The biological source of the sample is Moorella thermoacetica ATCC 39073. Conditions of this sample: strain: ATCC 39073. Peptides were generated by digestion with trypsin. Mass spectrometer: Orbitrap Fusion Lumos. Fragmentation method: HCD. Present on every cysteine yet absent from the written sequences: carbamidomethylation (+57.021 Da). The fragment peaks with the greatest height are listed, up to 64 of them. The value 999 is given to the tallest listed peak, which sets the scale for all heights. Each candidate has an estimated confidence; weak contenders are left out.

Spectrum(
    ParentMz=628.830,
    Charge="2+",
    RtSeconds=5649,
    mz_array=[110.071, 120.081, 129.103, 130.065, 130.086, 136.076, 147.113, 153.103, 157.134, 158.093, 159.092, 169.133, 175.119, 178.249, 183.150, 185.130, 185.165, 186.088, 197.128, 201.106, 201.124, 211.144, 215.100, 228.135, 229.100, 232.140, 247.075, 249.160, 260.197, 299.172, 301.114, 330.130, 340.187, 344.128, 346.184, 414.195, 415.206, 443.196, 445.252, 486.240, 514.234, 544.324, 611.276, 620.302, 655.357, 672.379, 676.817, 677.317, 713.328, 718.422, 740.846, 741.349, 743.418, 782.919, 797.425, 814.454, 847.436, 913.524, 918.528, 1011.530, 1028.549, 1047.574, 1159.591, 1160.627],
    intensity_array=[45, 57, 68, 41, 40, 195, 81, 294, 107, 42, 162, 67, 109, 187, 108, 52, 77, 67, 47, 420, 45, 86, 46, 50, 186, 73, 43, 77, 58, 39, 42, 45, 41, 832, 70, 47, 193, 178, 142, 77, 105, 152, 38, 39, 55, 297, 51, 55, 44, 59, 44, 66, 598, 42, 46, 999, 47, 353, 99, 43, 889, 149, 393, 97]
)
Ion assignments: y(1) +R = 175.119, y(2) +G = 232.140, y(3) +N = 346.184, y(4) +V = 445.252, y(5) +V = 544.324, y(6) +Q = 672.379, y(7) +A = 743.418, y(8) +A = 814.454, y(9) +V = 913.524, y(10) +D = 1028.549, y(11) +M = 1159.591, b(2) +PM = 229.100, b(3) +D = 344.128, b(4) +V = 443.196, b(5) +A = 514.234, b(7) +AQ = 713.328, y(1)-NH3 = 158.093, y(6)-NH3 = 655.357, y(8)-NH3 = 797.425, y(10)-NH3 = 1011.530, a(2) = 201.106, a(5) = 486.240, internal QV = 228.135, internal MD = 247.075, internal AQV = 299.172
Best candidate: PMDVAAQVVNGR
Confidence: 0.90
Backbone bonds with an ion: 11 of 11 | Protein match: Copper amine oxidase-like protein (Moth_2343, Q2RG10) | Location: 710-721 | Cleavage: one end was not made by the enzyme | Residues whose order the peaks leave open: none